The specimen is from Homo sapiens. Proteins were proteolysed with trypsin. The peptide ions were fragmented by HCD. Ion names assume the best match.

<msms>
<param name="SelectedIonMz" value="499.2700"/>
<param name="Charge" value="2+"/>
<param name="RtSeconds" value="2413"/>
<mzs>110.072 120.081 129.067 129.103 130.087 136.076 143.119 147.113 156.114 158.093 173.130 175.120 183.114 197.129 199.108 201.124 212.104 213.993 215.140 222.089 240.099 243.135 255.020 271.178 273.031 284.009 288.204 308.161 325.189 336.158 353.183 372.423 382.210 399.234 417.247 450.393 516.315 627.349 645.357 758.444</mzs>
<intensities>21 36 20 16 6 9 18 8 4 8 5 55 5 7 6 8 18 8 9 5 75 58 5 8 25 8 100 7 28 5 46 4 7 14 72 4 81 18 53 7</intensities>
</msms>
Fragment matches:
m/z 158.093: y1-NH3
m/z 175.120: y1
m/z 212.104: a2
m/z 215.140: int. LE-CO
m/z 222.089: b2-H2O
m/z 240.099: b2
m/z 243.135: int. LE
m/z 271.178: y2-NH3
m/z 288.204: y2
m/z 325.189: a3
m/z 336.158: b3-NH3
m/z 353.183: b3
m/z 399.234: y3-H2O
m/z 417.247: y3
m/z 516.315: y4
m/z 627.349: y5-H2O
m/z 645.357: y5
m/z 758.444: y6
ID: (-17.03)-QQLEVELR
Confidence: 0.99
Other possibilities: none
Elemental formula: C43H72N12O15
Calculated mass: 996.5240 Da
Bond coverage: 6 of 7
Source protein: Desmoplakin (DSP, P15924)
Residues: 1445-1452
Organism: Homo sapiens
Neutral mass: 996.525 Da
Order not fixed by the main ion series: Q1-Q2